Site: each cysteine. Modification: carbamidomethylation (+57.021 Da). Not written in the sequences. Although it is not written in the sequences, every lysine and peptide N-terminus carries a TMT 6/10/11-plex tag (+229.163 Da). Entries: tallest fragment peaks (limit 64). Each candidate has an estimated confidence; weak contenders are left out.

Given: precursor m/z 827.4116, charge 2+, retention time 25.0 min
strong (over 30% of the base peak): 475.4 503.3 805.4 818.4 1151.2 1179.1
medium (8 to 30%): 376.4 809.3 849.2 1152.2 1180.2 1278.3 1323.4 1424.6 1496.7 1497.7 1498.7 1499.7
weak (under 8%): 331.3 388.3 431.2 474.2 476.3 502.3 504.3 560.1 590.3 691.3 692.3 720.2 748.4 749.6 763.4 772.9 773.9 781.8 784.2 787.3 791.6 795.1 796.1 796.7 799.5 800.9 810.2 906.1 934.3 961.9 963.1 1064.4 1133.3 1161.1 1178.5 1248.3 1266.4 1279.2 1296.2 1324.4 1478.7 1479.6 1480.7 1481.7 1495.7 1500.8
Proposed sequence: TGDGCEGGTDVK
Assignment confidence: high
Elemental formula: C61[13C]8H114N16[15N]2O26S
Precursor mass error: +0.3 ppm
Source protein: X antigen family member 2 (XAGE2, Q96GT9)
Peak labels: y(1) at 376.4; y(2) at 475.4; y(2) isotope at 476.3; b(3) at 503.3; b(3) isotope at 504.3; b(4) at 560.1; y(3) at 590.3; y(4) at 691.3; a(5) at 692.3; b(5) at 720.2; y(5) at 748.4; y(6)-H2O at 787.3; y(6) at 805.4; prec-H2O^2 at 818.4; b(6) at 849.2; b(7) at 906.1; y(7) at 934.3; b(9) at 1064.4; y(9) at 1151.2; y(9) isotope at 1152.2; b(10) at 1179.1; b(10) isotope at 1180.2; y(10)-H2O at 1248.3; y(10) at 1266.4; b(11) at 1278.3; b(11) isotope at 1279.2; y(11) at 1323.4; y(11) isotope at 1324.4

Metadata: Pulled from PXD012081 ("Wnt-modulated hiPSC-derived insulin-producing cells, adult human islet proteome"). Derived from Homo sapiens. Peptides were produced with trypsin as the protease. How were the spectra acquired? On Orbitrap Fusion, using CID. Fragment tolerance: 0.5 m/z.